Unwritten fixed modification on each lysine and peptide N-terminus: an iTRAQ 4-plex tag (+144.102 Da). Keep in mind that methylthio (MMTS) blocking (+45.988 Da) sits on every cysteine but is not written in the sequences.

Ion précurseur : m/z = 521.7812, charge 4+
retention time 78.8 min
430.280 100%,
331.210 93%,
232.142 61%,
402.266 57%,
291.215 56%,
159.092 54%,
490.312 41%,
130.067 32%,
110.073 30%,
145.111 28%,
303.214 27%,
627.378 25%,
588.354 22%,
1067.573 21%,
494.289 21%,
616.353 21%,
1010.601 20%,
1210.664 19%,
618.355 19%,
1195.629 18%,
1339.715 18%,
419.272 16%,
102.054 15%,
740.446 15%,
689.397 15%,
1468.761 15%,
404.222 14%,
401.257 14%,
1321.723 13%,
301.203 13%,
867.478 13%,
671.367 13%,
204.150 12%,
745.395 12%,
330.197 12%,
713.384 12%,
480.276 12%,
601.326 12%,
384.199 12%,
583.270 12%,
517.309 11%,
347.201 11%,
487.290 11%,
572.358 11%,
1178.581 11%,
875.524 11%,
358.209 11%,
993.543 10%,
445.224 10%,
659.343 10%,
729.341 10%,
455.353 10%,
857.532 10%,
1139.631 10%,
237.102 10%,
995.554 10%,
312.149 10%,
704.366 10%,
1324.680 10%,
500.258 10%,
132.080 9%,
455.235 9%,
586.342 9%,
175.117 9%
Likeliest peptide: SVVWEEAENRLHAQK
Confidence: very strong
PTMs: only the fixed ones; Chemical formula: C86[13C]6H146N26[15N]2O27; Calculated mass: 2083.1054 Da; Share of listed intensity explained: 53%; Order not shown by the fragments: N9-R10
Peaks accounted for: {"430.280": "b3", "331.210": "b2", "232.142": "b1", "291.215": "y1", "159.092": "imm W", "490.312": "y3", "110.073": "imm H", "303.214": "a2", "627.378": "y4", "616.353": "b4", "1010.601": "y7", "1210.664": "y9", "1339.715": "y10", "419.272": "y2", "102.054": "imm E", "740.446": "y5", "1468.761": "y11", "1321.723": "y10-H2O", "204.150": "a1", "745.395": "b5", "1139.631": "y8"}

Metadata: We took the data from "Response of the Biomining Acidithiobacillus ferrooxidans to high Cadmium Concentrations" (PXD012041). Species of origin: Acidithiobacillus ferrooxidans ATCC 53993. Recorded for this sample: strain: ATCC 53993; material: cells; itraq mix: control (114), adapted to 100 mM CdSO4 (115), 60 min shock in 75 mM CdSO4 (116). The proteins underwent trypsin digestion. Mass spectrometer: TripleTOF 5600.